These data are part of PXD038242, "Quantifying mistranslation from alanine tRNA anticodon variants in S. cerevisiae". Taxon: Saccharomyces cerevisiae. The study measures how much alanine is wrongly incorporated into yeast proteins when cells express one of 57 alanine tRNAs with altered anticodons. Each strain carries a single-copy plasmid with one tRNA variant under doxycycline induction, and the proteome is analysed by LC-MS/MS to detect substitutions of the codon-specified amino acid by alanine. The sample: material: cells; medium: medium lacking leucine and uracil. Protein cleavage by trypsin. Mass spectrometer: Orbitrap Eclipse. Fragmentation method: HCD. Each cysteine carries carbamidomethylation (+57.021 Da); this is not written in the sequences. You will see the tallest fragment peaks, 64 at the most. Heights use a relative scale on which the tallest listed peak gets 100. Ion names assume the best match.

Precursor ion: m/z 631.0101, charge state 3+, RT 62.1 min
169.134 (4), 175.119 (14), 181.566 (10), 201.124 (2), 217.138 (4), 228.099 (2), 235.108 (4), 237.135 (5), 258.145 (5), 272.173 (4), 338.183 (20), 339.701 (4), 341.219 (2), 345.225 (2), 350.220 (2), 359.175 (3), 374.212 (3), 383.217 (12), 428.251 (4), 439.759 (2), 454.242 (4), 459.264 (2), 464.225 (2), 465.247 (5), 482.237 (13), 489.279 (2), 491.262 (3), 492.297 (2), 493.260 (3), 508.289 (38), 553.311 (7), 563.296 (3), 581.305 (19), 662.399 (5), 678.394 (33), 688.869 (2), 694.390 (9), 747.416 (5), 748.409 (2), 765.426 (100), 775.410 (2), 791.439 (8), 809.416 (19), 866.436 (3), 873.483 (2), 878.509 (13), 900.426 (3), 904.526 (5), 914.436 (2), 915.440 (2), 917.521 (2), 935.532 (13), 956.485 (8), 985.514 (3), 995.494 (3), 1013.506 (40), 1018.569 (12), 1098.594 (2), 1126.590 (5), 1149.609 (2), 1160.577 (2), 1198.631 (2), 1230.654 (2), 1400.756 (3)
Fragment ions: 175.12 [y1+], 201.12 [internal-TV], 228.10 [b3-H2O+], 237.14 [internal-VH], 258.15 [internal-SK(ac)], 338.18 [y2+], 339.70 [y4++], 341.22 [internal-K(ac)K(ac)], 350.22 [internal-HVI], 374.21 [y5-H2O++], 383.22 [y5++], 428.25 [internal-SK(ac)K(ac)], 439.76 [y6++], 454.24 [a5+], 459.26 [y7-H2O++], 464.23 [b5-H2O+], 465.25 [internal-HVID], 482.24 [b5+], 491.26 [y3-NH3+], 508.29 [y3+], 553.31 [a6+], 563.30 [b6-H2O+], 581.31 [b6+], 678.39 [y4+], 694.39 [b7+], 747.42 [y5-H2O+], 765.43 [y5+], 809.42 [b8+], 878.51 [y6+], 917.52 [y7-H2O+], 935.53 [y7+], 956.49 [b9+], 985.51 [a10+], 995.49 [b10-H2O+], 1013.51 [b10+], 1098.59 [a11+], 1126.59 [b11+]
Matches:
#1 GSTVHVIDFGLSK(ac)K(ac)YR: 90%
Mods: acetylation on K13 and acetylation on K14
Elemental formula: C86H135N23O25
Theoretical neutral mass: 1889.9999 Da
Matched intensity: 82%
Bond coverage: 11 of 15
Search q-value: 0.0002
From protein: Casein kinase I homolog HRR25 (HRR25, P29295)
Position in protein: 142-157
Species: Saccharomyces cerevisiae
Order not fixed by the main ion series: G1-H5